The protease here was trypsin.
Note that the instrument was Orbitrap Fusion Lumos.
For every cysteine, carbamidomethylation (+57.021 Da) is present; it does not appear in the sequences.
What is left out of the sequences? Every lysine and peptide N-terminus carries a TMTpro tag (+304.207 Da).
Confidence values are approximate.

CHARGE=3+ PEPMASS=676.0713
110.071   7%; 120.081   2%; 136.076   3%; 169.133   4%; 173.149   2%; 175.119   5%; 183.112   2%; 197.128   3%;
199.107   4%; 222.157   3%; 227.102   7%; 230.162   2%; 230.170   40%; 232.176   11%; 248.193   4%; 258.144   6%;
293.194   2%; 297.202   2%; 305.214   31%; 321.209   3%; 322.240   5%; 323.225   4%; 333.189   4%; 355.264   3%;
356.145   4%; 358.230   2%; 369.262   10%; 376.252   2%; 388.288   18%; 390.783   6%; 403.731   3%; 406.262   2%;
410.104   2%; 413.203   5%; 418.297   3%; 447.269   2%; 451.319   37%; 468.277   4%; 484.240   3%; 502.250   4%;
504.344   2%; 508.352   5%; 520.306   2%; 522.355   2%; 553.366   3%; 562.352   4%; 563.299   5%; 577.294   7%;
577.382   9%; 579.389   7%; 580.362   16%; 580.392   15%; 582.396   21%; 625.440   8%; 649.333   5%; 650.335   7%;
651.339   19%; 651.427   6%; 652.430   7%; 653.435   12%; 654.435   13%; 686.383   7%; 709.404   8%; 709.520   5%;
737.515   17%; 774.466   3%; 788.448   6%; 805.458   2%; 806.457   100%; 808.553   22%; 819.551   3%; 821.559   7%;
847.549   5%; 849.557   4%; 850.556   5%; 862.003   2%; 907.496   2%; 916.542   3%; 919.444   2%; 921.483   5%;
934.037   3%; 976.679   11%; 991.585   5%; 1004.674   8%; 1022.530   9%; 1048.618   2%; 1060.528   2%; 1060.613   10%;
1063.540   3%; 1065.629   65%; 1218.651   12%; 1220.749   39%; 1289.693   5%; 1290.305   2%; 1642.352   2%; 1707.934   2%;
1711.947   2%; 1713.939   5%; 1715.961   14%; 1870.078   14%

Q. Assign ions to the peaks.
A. y4+ at 806.457, b6+ at 1220.749, y1+ at 451.319, intact tag at 305.214, b2+ at 808.553, b1+ at 737.515, y2+ at 580.362, y8+ at 1218.651, a4+ at 976.679, b1++ at 369.262, y6+ at 1022.530, b4+ at 1004.674, y3+ at 709.404, b9++ at 788.448, y5+ at 921.483, internal PVTD at 413.203, a1+ at 709.520, y9+ at 1289.693, internal PEE at 356.145, y2-H2O+ at 562.352, b5++ at 553.366, y4++ at 403.731

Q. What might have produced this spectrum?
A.
#1 KAPVTDPEEK	0.99

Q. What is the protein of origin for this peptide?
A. Sister chromatid cohesion protein PDS5 homolog B (Pds5b, Q4VA53), residues 1217 to 1226.